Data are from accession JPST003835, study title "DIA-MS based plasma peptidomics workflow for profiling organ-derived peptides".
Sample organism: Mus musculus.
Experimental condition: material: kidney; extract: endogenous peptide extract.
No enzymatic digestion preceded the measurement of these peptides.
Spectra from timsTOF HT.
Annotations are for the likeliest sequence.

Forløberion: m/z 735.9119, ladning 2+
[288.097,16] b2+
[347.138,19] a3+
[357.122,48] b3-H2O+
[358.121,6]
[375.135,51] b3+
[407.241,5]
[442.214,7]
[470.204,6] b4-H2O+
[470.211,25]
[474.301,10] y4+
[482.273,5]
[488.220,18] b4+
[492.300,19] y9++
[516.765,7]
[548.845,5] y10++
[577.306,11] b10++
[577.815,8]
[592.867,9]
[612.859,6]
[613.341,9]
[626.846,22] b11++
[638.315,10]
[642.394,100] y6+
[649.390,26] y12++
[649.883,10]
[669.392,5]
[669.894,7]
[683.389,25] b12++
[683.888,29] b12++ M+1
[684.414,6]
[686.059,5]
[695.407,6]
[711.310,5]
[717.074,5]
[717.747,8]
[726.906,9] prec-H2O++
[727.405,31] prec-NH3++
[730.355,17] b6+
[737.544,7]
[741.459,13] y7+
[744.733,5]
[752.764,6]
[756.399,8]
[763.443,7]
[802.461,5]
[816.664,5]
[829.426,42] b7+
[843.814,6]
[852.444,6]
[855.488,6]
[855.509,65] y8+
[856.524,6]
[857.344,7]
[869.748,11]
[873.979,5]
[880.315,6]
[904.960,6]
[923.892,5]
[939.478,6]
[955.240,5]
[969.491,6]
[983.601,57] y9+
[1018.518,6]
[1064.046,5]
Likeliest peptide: [Acetyl]-MNSIKNVPARVLS (very strong)
Mods: acetylation on the N-terminus | Calculated monoisotopic mass: 1469.8024 Da | Precursor error: +4.6 ppm | From protein: Huntingtin-interacting protein 1-related protein (Hip1r, Q9JKY5) | Location: 1-13 | Taxon: Mus musculus | Observed mass: 1469.809 Da | Residues the ladder does not order: P8-A9